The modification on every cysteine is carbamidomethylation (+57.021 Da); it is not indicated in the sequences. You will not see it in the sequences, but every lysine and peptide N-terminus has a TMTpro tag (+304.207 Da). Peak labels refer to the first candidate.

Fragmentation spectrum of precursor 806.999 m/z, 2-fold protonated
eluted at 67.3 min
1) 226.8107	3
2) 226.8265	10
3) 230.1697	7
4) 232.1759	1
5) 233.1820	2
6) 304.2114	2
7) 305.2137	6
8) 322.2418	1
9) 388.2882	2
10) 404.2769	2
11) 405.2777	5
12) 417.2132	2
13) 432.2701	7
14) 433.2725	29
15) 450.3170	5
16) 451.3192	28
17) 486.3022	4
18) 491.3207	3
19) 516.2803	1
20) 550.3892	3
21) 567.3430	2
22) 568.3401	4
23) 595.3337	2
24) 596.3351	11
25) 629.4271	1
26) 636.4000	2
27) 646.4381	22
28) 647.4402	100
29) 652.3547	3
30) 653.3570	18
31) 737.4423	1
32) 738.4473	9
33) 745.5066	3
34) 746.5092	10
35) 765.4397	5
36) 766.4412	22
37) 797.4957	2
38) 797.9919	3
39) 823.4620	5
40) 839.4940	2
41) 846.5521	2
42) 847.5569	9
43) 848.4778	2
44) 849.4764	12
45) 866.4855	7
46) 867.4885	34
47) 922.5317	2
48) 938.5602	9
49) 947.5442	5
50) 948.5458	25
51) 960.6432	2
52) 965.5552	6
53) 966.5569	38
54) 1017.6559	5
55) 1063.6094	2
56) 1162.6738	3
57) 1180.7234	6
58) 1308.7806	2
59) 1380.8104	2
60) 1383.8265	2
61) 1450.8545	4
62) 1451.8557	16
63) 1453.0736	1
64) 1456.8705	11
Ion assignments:
* 451.3192 = y1 +K
* 550.3892 = y2 +V
* 647.4402 = y3 +P
* 746.5092 = y4 +V
* 847.5569 = y5 +T
* 960.6432 = y6 +I
* 1017.6559 = y7 +G
* 1180.7234 = y8 +Y
* 433.2725 = b1 +Q
* 596.3351 = b2 +Y
* 653.3570 = b3 +G
* 766.4412 = b4 +I
* 867.4885 = b5 +T
* 966.5569 = b6 +V
* 1063.6094 = b7 +P
* 1162.6738 = b8 +V
* 629.4271 = y3-H2O
* 849.4764 = b5-H2O
* 948.5458 = b6-H2O
* 405.2777 = a1
* 568.3401 = a2
* 738.4473 = a4
* 839.4940 = a5
* 938.5602 = a6
* 797.9919 = p-H2O++
* 305.2137 = whole tag
Sequences that fit:
  QYGITVPVK (firm, 99%)
Modifications: only the fixed ones
Elemental formula: C63[13C]14H127N13[15N]4O19
Share of listed intensity explained: 71%
Bonds covered: 8 of 8
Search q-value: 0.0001
Taxon: Bdellovibrio bacteriovorus
Observed mass: 1611.983 Da

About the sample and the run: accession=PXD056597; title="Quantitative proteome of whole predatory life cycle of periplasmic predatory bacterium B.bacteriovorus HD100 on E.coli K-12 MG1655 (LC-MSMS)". Sampled organism(s): Bdellovibrio bacteriovorus HD100. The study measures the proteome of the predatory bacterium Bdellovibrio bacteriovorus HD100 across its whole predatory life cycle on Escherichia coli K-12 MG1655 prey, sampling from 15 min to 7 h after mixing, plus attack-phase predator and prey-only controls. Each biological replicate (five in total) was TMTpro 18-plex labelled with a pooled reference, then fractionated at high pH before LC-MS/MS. Experimental condition: strain: HD100 and K-12 MG1655; material: cell pellet; genotype: wild type; medium: Ca/HEPES buffer. Protease: trypsin. Which instrument? Orbitrap Fusion Lumos.